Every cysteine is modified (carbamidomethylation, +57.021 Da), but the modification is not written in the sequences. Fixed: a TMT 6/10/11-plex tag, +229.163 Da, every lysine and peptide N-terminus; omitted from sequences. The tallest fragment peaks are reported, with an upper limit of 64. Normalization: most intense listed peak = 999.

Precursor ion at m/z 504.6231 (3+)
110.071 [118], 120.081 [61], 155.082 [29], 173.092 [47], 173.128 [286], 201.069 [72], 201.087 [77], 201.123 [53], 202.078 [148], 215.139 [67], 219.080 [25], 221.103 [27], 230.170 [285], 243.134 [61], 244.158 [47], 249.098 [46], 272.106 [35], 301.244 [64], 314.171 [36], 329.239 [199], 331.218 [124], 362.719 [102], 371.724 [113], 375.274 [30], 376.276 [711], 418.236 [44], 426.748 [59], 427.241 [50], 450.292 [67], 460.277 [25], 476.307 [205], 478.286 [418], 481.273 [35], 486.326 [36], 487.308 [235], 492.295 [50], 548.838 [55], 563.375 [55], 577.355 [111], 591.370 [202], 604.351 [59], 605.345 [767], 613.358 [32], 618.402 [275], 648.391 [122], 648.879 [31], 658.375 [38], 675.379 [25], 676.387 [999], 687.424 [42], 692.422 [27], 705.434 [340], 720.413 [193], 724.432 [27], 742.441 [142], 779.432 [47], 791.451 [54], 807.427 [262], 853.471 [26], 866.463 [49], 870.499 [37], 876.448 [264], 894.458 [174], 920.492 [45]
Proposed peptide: VFEAMSLEK
P(correct): 99%
Modifications: only the fixed ones; Explained intensity: 70%; Bonds covered: 7 of 8; Precursor neutral mass: 1510.847 Da
Ions assigned:
- b_4, 676.387
- b_3, 605.345
- y_1, 376.276
- y_4, 705.434
- internal SL-CO, 173.128
- intact tag, 230.170
- y_3, 618.402
- b_6-H2O, 876.448
- b_5, 807.427
- y_2-H2O, 487.308
- b_2, 476.307
- b_1, 329.239
- b_6, 894.458
- a_4, 648.391
- a_3, 577.355
- internal EA, 201.087
- internal MS-H2O, 201.069
- internal LE-CO, 215.139
- a_1, 301.244
- internal LE, 243.134
- Imm-F, 120.081
- internal SL, 201.123
- a_6, 866.463
- internal EA-CO, 173.092
- a_5, 779.432
- y_2-H2O^2+, 244.158
- y_4-H2O, 687.424
- b_4-H2O, 658.375
- internal MS, 219.080

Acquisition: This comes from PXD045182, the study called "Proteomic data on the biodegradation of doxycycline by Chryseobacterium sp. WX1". The sample was prepared from Chryseobacterium sp. P567. Sample conditions: strain: WX1; material: cells; time: 24 h; medium: doxycycline degradation medium. The digesting enzyme was trypsin. The peptide ions were fragmented by HCD; the mass spectrometer was Orbitrap Exploris 480.